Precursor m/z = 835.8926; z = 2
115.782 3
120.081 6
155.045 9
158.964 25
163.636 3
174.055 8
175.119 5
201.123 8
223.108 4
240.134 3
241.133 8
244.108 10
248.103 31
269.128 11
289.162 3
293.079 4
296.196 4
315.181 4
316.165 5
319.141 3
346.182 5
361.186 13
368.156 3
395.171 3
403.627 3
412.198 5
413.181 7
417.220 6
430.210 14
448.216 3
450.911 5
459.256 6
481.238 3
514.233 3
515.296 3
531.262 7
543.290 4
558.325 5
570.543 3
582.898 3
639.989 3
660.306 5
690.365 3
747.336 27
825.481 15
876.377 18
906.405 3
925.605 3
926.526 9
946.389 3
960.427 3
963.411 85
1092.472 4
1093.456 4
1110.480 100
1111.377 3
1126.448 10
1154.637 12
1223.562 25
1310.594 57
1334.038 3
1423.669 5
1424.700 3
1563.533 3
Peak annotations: immonium F (120.081), y1 (175.119), int(LS) (201.123), b2 (248.103), y2 (289.162), y3 (346.182), b3 (361.186), y4 (417.220), b4-18 (430.210), b4 (448.216), y5-17 (514.233), y5 (531.262), b5-18 (543.290), y6 (660.306), b6-18 (690.365), y7 (747.336), y8 (876.377), y9-17 (946.389), y9 (963.411), y10-18 (1092.472), y10-17 (1093.456), y10 (1110.480), y11 (1223.562), y12 (1310.594), y13 (1423.669)
Assignment: GW[Trp->Kynurenin]LSLFSESENAGNR - good
PTMs: oxidation to kynurenine on W2
Elemental formula: C71H107N21O26
Calculated mass: 1669.7696 Da
Mass error: +0.6 ppm
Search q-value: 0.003
Organism: Nitrososphaera viennensis

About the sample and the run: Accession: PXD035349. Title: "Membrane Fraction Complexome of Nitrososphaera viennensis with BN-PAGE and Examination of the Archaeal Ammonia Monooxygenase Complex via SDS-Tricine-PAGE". Organism: Nitrososphaera viennensis EN76. Sample conditions: strain: EN76; material: membrane fraction; medium: freshwater medium with ammonium chloride and pyruvate; setting: continuous bioreactor culture; extract: n-dodecyl-beta-D-maltoside solubilised membrane proteins, gel bands. Digest: trypsin. The instrument was Q Exactive HF. Fragments with a clear isotope pattern were recalculated as singly charged ions.